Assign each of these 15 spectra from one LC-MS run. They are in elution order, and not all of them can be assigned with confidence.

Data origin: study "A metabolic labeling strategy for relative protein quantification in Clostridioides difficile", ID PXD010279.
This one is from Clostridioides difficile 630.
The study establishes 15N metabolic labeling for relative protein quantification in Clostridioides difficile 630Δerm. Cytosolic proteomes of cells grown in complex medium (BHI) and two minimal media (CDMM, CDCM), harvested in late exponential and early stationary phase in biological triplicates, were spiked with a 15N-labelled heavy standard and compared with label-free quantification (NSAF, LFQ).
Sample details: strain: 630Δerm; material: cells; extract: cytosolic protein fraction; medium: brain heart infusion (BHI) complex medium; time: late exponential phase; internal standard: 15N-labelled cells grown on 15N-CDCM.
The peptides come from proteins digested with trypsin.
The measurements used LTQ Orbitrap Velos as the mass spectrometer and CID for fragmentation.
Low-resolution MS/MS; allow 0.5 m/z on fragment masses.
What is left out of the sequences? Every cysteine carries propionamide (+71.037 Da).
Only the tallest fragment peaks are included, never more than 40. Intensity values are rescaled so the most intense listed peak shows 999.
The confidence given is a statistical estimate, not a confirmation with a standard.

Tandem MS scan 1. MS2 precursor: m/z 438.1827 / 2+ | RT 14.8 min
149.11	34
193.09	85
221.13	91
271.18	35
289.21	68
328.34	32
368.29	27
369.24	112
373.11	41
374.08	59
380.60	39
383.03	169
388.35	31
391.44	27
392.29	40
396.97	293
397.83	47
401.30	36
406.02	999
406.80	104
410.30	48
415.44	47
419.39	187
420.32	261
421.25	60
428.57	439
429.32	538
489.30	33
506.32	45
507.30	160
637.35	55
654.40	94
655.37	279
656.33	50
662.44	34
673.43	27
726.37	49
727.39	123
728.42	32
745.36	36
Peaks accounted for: -
Candidate peptides: unassigned

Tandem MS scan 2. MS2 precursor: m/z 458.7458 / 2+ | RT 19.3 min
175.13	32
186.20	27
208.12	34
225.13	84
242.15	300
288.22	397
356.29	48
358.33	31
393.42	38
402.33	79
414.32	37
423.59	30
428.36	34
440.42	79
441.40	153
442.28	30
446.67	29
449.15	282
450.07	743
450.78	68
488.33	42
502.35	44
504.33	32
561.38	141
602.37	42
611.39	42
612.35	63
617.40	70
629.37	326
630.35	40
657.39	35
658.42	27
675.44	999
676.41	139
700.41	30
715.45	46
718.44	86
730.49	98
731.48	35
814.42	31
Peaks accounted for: 175.13 = y1 +R | 288.22 = y2 +I | 504.33 = y4 +TD | 561.38 = y5 +G | 675.44 = y6 +N | 402.33 = y7^2 +Q | 242.15 = b2 +LQ | 356.29 = b3 +N | 629.37 = b6 +GTD | 657.39 = y6-H2O | 225.13 = b2-NH3 | 611.39 = b6-H2O | 612.35 = b6-NH3 | 450.07 = parent-H2O^2 | 630.35 = b6+i | 676.41 = y6+i
Candidate peptides:
* LQNGTDIR (confidence 95%)

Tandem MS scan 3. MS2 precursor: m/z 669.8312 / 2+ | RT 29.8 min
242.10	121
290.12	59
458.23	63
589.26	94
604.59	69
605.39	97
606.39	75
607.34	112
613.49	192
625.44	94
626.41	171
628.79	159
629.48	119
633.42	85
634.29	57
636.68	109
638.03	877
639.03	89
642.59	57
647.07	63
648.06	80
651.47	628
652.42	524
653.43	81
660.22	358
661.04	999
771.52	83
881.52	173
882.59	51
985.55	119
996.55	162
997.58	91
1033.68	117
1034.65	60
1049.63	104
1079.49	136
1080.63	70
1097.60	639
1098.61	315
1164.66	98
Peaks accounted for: 290.12 = y2 +DR | 633.42 = y5 +TLE | 881.52 = y7 +TM(ox) | 996.55 = y8 +D | 1097.60 = y9 +T | 613.49 = y10^2 +K | 458.23 = b4 | 1049.63 = b9 | 1164.66 = b10 +D | 1079.49 = y9-H2O | 604.59 = y10-H2O^2 | 661.04 = parent-H2O^2 | 882.59 = y7+i | 997.58 = y8+i | 1098.61 = y9+i
Candidate peptides:
* LKTDTM(ox)TLEDR (confidence 99%)

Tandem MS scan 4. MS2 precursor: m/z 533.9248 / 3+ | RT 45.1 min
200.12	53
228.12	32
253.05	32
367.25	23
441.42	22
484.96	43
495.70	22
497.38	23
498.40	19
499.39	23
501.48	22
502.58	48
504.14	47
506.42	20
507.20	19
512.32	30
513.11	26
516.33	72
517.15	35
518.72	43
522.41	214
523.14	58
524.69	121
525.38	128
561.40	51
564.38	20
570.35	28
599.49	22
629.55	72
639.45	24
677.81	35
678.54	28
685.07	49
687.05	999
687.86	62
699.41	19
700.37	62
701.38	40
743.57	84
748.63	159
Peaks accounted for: -
Candidate peptides: no reliable match

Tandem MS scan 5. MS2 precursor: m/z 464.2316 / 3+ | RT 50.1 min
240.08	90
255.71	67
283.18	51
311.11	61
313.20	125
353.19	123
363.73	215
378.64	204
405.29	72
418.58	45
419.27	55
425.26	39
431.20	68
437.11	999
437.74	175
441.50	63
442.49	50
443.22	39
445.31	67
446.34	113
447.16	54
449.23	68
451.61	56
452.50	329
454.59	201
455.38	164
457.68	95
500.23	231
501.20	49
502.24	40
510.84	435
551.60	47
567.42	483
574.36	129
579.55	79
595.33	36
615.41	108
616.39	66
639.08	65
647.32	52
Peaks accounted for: 313.20 = y5^2 | 363.73 = y6^2 +T | 437.11 = y7^2 +F | 510.84 = y8^2 +M(ox) | 567.42 = y9^2 +L | 378.64 = y9^3 | 240.08 = b2-H2O | 353.19 = b3-H2O | 500.23 = b4-H2O
Candidate peptides:
* EQLM(ox)FTDVHVR (confidence 95%)

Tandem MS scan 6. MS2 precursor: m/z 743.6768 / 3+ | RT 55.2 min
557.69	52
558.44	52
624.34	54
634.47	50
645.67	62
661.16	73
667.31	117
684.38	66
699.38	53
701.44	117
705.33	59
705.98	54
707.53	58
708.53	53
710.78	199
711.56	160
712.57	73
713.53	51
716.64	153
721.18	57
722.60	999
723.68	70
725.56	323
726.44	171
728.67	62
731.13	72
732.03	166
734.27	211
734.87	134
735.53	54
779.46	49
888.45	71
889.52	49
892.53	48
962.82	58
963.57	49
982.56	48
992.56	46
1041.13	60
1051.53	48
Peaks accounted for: 888.45 = y8 | 667.31 = y17^3 | 734.27 = y7-NH3 | 889.52 = y8+i
Candidate peptides:
* DDEVEKHM(ox)DIIHEM(ox)AVTGK (confidence 60%)

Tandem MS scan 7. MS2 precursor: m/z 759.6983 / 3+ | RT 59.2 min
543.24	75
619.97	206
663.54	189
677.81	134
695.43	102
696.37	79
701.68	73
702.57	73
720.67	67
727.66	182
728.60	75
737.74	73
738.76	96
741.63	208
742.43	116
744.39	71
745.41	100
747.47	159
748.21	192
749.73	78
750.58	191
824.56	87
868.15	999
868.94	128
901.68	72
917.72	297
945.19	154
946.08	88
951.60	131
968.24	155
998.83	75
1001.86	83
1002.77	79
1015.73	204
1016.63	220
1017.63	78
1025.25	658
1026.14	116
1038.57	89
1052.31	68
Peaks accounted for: 702.57 = y12^2 | 824.56 = y14^2 +DE | 868.15 = y15^2 +S | 917.72 = y16^2 +V | 968.24 = y17^2 +T | 1025.25 = y18^2 +N | 543.24 = b5 | 745.41 = b7 +SD | 1001.86 = b18^2
Candidate peptides:
* VENTVSDENVDAKLQEMVEK (confidence 98%)

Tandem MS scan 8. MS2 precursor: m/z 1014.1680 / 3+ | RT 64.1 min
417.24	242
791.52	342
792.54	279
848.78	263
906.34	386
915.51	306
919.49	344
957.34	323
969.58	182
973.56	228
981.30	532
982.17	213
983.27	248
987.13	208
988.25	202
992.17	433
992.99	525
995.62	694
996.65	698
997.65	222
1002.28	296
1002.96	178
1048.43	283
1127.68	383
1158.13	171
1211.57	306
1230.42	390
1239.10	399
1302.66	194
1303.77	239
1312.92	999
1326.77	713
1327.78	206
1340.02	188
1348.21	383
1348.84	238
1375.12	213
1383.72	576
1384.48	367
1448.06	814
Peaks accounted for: 417.24 = y4 | 791.52 = y7 +NLM(ox) | 919.49 = y8 +Q | 1048.43 = y9 +E | 1211.57 = y10 +Y | 1326.77 = y11 +D | 957.34 = y16^2 | 992.99 = y17^2 +A | 1158.13 = y20^2 +SKD | 1127.68 = b10 | 915.51 = b16^2 | 1239.10 = b21^2 | 1312.92 = b22^2 +M(ox) | 1348.21 = b23^2 +A | 1383.72 = b24^2 +A | 1448.06 = b25^2 +Q | 1303.77 = b22-H2O^2 | 1375.12 = b24-H2O^2 or b24-NH3^2 | 1327.78 = y11+i
Candidate peptides:
* QIQQDISKDAPIYTIDYEQNLM(ox)AAQK (confidence 99%)

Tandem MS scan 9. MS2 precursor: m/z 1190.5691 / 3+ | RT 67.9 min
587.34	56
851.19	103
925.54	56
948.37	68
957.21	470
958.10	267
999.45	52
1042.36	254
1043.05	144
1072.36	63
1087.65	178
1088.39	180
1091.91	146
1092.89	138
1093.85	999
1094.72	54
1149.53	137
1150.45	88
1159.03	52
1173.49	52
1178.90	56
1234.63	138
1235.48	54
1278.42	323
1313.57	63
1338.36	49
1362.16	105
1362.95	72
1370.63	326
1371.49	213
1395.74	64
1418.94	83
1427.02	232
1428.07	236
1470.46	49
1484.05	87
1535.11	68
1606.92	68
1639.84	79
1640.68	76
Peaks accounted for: 851.19 = y17^2 | 957.21 = y19^2 +PD | 1042.36 = y21^2 +GL | 1091.91 = y22^2 +V | 1149.53 = y23^2 +D | 1313.57 = y27^2 | 1427.02 = y29^2 +IN | 999.45 = b9-NH3 | 1370.63 = y28^2 or b13-H2O
Candidate peptides:
* EYPNTLINASGLDVGLPDGQM(ox)GNSEVGHTNIGAGR (confidence 90%)

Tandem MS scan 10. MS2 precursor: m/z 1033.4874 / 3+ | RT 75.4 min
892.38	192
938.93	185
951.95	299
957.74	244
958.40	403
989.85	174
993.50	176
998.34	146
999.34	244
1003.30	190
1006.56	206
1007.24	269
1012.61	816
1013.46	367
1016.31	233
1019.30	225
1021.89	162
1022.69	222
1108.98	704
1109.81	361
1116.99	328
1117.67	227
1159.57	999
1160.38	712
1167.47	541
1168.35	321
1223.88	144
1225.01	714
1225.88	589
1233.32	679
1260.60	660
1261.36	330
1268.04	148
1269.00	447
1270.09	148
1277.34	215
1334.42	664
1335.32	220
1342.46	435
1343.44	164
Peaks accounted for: 1108.98 = y20^2 | 1159.57 = y21^2 +T | 1225.01 = y22^2 +M | 1260.60 = y23^2 +A | 957.74 = y26^3 +GM(ox)M(ox) | 938.93 = b17^2 | 892.38 = y7 or y16^2
Candidate peptides:
* DLGM(ox)M(ox)AMTYGNVYVAQVAMGADKNQFIK (confidence 25%)
* DLGMM(ox)AM(ox)TYGNVYVAQVAMGADKNQFIK (confidence 20%)
* DLGM(ox)MAM(ox)TYGNVYVAQVAMGADKNQFIK (confidence 20%)
* DLGMM(ox)AMTYGNVYVAQVAM(ox)GADKNQFIK (confidence 10%)
Positional isomers that this scan does not fully resolve.

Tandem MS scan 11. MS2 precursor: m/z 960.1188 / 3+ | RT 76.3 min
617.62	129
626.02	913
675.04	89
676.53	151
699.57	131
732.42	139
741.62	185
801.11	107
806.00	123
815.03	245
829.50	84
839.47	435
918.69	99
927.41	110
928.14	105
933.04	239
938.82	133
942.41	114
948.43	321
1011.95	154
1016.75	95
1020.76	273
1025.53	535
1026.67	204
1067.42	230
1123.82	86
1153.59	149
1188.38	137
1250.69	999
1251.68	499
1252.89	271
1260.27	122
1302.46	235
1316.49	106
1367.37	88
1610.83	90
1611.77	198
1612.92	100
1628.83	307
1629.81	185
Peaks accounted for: 676.53 = y6 | 839.47 = y7 +Y | 1025.53 = y8 +W | 1153.59 = y9 +Q | 1250.69 = y10 +P | 626.02 = y10^2 | 699.57 = y11^2 +F | 1016.75 = y16^2 | 1067.42 = y17^2 +T | 1123.82 = y18^2 +I | 1188.38 = y19^2 +E | 1302.46 = y21^2 +VE | 741.62 = b12^2 | 1628.83 = b13 +F | 815.03 = b13^2 | 927.41 = b15^2 +PQ | 1020.76 = b16^2 +W | 1316.49 = b21^2 | 675.04 = b11-H2O^2 | 732.42 = b12-H2O^2 | 1611.77 = b13-NH3 | 918.69 = b15-H2O^2 | 829.50 = b7-H2O or y20-H2O^3 | 1011.95 = b16-NH3^2 or b16-H2O^2 | 1610.83 = b13-H2O or y13-NH3 | 1026.67 = y8+i | 1612.92 = b13-NH3+i | 1629.81 = b13+i
Candidate peptides:
* QFVEEITKM(ox)EDDFPQWYTDVITK (confidence 99%)

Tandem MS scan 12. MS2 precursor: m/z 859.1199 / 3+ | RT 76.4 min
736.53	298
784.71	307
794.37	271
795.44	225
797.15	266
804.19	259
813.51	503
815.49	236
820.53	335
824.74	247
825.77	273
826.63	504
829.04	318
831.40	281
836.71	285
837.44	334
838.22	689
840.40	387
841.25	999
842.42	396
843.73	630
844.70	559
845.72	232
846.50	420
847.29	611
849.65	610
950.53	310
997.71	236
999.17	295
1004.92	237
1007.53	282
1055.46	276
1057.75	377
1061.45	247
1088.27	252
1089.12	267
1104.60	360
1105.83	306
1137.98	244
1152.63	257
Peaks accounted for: 813.51 = y15^2 | 837.44 = b7 | 950.53 = b8 +L | 1007.53 = b9 +G | 1104.60 = b10 +P | 736.53 = y13^2 or b6
Candidate peptides:
* MLNTLYTLGPSPEPNLTVLWSTK (confidence 90%)

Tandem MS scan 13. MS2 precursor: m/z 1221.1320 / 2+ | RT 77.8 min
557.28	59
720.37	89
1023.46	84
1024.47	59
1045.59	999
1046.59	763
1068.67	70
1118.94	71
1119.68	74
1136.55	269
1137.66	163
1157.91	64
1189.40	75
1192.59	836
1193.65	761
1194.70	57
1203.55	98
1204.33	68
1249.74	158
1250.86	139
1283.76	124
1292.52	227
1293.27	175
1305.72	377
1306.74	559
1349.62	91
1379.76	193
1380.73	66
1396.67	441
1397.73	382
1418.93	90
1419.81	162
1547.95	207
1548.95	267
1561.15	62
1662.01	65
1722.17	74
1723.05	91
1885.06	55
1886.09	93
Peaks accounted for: 557.28 = y5 | 720.37 = y6 +Y | 1045.59 = y9 +PEV | 1192.59 = y10 +F | 1305.72 = y11 +L | 1418.93 = y12 +I | 1547.95 = y13 +E | 1023.46 = b9 | 1136.55 = b10 +I | 1249.74 = b11 +L | 1396.67 = b12 +F | 1885.06 = b16 | 1119.68 = b10-NH3 | 1379.76 = b12-NH3 | 1024.47 = b9+i | 1046.59 = y9+i | 1137.66 = b10+i | 1193.65 = y10+i | 1250.86 = b11+i | 1380.73 = b12-NH3+i | 1397.73 = b12+i
Candidate peptides:
* GIFYNDAIEILFPEVYPEAIK (confidence 90%)

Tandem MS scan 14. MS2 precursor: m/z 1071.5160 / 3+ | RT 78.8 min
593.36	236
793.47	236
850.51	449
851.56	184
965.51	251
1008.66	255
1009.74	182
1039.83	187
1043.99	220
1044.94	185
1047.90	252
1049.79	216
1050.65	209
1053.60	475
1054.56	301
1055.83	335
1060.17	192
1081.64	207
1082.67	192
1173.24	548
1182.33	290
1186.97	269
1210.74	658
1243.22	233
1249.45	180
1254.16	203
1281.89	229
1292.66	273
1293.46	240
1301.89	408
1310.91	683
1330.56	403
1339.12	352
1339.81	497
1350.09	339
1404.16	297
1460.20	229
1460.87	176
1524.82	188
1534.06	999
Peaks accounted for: 593.36 = y5 | 793.47 = y7 +SI | 850.51 = y8 +G | 1182.33 = b20^2 | 1210.74 = b21^2 +G | 1254.16 = b22^2 +S | 1310.91 = b23^2 +I | 1339.12 = b24^2 +G | 1460.20 = b26^2 +EL | 1534.06 = b27^2 +F | 1008.66 = b17-H2O^2 | 1173.24 = b20-H2O^2 | 1301.89 = b23-H2O^2 | 1524.82 = b27-H2O^2 | 851.56 = y8+i
Candidate peptides:
* EATREPEEDITEYLEVEESLGSIGELFK (confidence 90%)

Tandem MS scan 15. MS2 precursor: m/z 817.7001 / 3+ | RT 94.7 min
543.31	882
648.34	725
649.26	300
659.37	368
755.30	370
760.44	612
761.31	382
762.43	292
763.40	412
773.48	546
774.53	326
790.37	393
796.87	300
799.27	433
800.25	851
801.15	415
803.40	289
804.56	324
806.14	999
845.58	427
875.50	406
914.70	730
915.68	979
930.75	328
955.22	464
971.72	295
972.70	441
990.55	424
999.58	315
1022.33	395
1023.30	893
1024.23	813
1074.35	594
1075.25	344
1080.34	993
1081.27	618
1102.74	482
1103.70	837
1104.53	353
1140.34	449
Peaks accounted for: -
Candidate peptides: unidentified